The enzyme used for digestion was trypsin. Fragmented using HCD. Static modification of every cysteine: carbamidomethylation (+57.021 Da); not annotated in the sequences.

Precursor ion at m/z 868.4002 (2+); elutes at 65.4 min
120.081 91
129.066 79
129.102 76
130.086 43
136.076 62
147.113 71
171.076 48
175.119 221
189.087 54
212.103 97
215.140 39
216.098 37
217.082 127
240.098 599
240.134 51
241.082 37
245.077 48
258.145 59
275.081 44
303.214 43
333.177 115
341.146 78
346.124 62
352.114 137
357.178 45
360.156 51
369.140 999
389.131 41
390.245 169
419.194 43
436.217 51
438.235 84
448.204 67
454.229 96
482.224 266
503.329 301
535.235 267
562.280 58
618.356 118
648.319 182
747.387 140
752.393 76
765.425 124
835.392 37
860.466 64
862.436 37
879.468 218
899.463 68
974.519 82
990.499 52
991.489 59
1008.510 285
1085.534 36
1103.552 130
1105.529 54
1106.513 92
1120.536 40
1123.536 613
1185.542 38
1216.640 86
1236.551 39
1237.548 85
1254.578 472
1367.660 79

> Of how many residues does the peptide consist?
Residues: 14.

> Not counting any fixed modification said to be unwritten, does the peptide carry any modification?
Yes (cyclisation to pyroglutamate on the N-terminus).

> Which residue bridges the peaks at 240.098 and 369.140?
It works out to 129.042, which fits glutamate (E) (residue mass 129.043).

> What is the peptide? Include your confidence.
1. [-17.0265]-QQELMDENFDLSKR 0.99

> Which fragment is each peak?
[(175.12, "y1"), (303.21, "y2"), (390.25, "y3"), (503.33, "y4"), (618.36, "y5"), (765.43, "y6"), (879.47, "y7"), (1008.51, "y8"), (1123.54, "y9"), (1254.58, "y10"), (1367.66, "y11"), (240.10, "b2"), (369.14, "b3"), (482.22, "b4"), (862.44, "y7-NH3"), (990.50, "y8-H2O"), (991.49, "y8-NH3"), (1105.53, "y9-H2O"), (1106.51, "y9-NH3"), (1237.55, "y10-NH3"), (352.11, "b3-NH3"), (212.10, "a2"), (341.15, "a3"), (454.23, "a4"), (217.08, "DE-CO internal"), (245.08, "DE internal"), (360.16, "LMD internal"), (120.08, "immonium F")]